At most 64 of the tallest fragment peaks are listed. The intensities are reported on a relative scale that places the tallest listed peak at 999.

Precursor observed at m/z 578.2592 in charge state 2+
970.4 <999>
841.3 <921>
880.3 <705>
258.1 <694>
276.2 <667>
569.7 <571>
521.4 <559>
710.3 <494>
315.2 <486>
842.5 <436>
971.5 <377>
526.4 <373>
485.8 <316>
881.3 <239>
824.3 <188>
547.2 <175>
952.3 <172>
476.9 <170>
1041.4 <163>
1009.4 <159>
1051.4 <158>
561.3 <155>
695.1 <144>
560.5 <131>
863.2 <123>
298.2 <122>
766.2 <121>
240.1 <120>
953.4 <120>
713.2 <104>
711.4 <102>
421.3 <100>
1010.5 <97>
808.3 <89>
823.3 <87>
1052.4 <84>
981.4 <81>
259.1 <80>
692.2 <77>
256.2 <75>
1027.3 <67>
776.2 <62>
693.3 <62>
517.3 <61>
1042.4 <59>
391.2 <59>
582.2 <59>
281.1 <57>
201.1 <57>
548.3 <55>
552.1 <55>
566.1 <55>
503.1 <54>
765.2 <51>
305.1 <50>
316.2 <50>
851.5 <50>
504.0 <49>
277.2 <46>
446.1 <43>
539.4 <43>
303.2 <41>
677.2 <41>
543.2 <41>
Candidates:
1. NAEMYRDEK [high, 99%]
Precursor mass error: +1.1 ppm; Cleavages seen: 8 of 8; Observed mass: 1154.504 Da
Annotated peaks: y7 = 970.4 | y6 = 841.3 | b7 = 880.3 | y2-H2O = 258.1 | y2 = 276.2 | y8^2+ = 521.4 | y5 = 710.3 | b3 = 315.2 | y6 isotope = 842.5 | y7 isotope = 971.5 | y7^2+ = 485.8 | b7 isotope = 881.3 | y6-NH3 = 824.3 | y4 = 547.2 | y7-H2O = 952.3 | y7-H2O^2+ = 476.9 | y8 = 1041.4 | b8 = 1009.4 | b7-NH3 = 863.2 | y5 isotope = 711.4 | y6^2+ = 421.3 | b8 isotope = 1010.5 | y6-H2O = 823.3 | a8 = 981.4 | y5-H2O = 692.2 | y8 isotope = 1042.4 | y3 = 391.2 | y4 isotope = 548.3 | b6 = 765.2 | b4 = 446.1

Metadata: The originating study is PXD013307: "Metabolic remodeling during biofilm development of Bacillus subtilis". organism=Bacillus subtilis subsp. subtilis NCIB 3610 = ATCC 6051 = DSM 10. Experimental condition: strain: NCIB 3610; material: pellicle biofilm cells; time: 28 h. Cleavage enzyme: trypsin. The fragments were produced by HCD. Fragment masses are of low resolution, good to about 0.5 m/z.